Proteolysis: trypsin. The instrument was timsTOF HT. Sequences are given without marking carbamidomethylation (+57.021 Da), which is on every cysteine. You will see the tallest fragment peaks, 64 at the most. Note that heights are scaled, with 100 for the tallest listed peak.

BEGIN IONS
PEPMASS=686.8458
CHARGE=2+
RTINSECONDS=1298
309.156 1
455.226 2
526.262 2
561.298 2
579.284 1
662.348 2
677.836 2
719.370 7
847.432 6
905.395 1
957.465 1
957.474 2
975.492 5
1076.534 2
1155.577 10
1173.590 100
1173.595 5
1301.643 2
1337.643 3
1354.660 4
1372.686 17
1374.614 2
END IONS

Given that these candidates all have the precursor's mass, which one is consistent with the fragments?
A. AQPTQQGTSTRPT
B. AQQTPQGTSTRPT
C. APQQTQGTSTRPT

AQPTQQGTSTRPT, listed as A. Matching the b and y ions to the spectrum gives 9 for A, 7 for B and 7 for C.

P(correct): 99%
Peak annotations: 455.23: QPTQ internal | 526.26: b5 | 561.30: y5 | 662.35: y6 | 677.84: parent-H2O^2 | 719.37: y7 | 847.43: y8 | 957.47: y9-H2O | 975.49: y9 | 1076.53: y10 | 1155.58: y11-H2O | 1173.59: y11 | 1301.64: y12 | 1372.69: parent